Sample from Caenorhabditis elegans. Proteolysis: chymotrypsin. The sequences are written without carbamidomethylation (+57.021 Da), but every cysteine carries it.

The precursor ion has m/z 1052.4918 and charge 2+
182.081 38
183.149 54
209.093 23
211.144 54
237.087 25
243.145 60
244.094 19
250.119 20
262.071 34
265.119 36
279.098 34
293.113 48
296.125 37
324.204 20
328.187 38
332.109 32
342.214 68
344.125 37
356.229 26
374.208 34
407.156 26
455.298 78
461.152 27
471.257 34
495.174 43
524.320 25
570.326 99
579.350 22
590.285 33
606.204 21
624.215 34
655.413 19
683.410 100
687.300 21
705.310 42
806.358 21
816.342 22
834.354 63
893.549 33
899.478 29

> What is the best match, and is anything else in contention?
NKVIDIPIYTDDEYENY
Confidence in the match: secure, 99%
Close rivals: n/a

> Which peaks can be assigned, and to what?
y1 182.081, b2 243.145, y2-17 279.098, y2 296.125, b3-18 324.204, int VID 328.187, int TDD 332.109, b3 342.214, int PIY 374.208, y3-18 407.156, b4 455.298, int TDDE 461.152, int YTDD 495.174, b5 570.326, int PIYTD 590.285, a6 655.413, b6 683.410, int PIYTDD 705.310, b8 893.549

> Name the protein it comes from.
DNA methyltransferase 1-associated protein 1 (ekl-4, A8XQE0), residues 112 to 128.

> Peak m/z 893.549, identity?
Peak at m/z 893.549, assigned b8: the first 8 residues (NKVIDIPI), charge 1+.

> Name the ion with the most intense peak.
m/z 683.410 corresponds to b6, i.e. the first 6 residues (NKVIDI), charge 1+.

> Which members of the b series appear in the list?
b2, b3, b4, b5, b6 and b8.